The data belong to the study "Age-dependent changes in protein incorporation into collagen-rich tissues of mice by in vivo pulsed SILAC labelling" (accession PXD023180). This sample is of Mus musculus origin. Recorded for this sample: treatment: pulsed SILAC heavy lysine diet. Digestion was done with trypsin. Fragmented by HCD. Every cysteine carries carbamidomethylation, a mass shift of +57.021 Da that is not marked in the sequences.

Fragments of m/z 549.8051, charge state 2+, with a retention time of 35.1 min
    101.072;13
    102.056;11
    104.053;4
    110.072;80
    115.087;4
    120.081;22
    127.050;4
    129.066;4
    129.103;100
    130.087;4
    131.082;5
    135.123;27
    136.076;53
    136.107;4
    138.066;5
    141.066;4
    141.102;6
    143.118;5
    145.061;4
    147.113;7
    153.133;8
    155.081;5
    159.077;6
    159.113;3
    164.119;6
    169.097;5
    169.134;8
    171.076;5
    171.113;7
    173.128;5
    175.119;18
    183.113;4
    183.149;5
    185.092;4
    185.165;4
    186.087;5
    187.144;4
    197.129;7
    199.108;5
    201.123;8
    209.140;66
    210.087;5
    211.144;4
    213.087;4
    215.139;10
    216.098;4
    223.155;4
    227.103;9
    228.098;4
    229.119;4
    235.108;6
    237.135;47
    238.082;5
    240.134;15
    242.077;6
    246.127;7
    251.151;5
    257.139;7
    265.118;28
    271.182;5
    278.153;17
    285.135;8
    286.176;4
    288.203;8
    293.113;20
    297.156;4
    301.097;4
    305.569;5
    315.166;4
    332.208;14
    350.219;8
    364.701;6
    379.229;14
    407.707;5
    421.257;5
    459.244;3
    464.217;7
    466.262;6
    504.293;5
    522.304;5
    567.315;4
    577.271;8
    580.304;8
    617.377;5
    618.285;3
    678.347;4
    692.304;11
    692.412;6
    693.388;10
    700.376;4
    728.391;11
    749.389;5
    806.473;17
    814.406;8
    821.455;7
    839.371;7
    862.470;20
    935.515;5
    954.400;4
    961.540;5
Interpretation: HVLATLGEKM - 0.99
Chemical formula: C48H83N13O14S | Monoisotopic mass: 1097.5903 Da | Precursor mass error: +4.8 ppm | Matched intensity: 32% | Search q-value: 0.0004 | Precursor neutral mass: 1097.596 Da | Peptide ends: one end was not made by the enzyme | Order not shown by the fragments: K9-M10
Fragment ions:
278.153,y_2
464.217,y_4
678.347,y_6
749.389,y_7
862.470,y_8
961.540,y_9
237.135,b_2
350.219,b_3
421.257,b_4
522.304,b_5
692.412,b_7
821.455,b_8
332.208,b_3-H2O
504.293,b_5-H2O
617.377,b_6-H2O
209.140,a_2
286.176,int. LAT
297.156,int. GEK-H2O
315.166,int. GEK
102.056,immonium E
104.053,immonium M
110.072,immonium H